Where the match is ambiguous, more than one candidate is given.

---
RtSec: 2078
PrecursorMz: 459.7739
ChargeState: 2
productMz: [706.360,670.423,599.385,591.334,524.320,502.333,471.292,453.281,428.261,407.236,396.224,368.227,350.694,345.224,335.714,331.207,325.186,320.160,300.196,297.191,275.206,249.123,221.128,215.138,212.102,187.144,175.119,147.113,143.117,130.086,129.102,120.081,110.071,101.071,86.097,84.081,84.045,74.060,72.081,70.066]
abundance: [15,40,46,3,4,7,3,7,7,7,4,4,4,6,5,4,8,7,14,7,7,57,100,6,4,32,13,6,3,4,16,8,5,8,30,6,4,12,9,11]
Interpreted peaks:
| m/z | ion |
|---|---|
| 70.066 | imm(P) |
| 74.060 | a1 |
| 84.081 | imm(K-17) |
| 86.097 | imm(L/I) |
| 120.081 | imm(F) |
| 129.102 | y1-18 |
| 130.086 | y1-17 |
| 147.113 | y1 |
| 212.102 | int PGG |
| 221.128 | a2 |
| 249.123 | b2 |
| 275.206 | y2 |
| 300.196 | y6^2+ |
| 320.160 | b3 |
| 325.186 | int PGGL |
| 335.714 | y7^2+ |
| 453.281 | int PGGLK |
| 502.333 | y5 |
| 599.385 | y6 |
| 670.423 | y7 |
Proposed peptides:
1. TFAPGGLKK, probability 0.99
Mods: none | Elemental formula: C43H71N11O11 | Monoisotopic mass: 917.5335 Da | Intensity explained: 72% | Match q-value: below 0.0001 | Organism: Amycolatopsis mediterranei | Measured neutral mass: 917.533 Da

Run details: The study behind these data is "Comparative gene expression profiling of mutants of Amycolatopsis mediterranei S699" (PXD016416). The specimen is from Amycolatopsis mediterranei S699. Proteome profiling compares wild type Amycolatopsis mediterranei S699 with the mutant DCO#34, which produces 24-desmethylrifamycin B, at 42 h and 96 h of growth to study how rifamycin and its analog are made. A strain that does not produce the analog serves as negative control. Sample conditions: material: cells. Peptides were generated by digestion with trypsin. MS used: Q Exactive.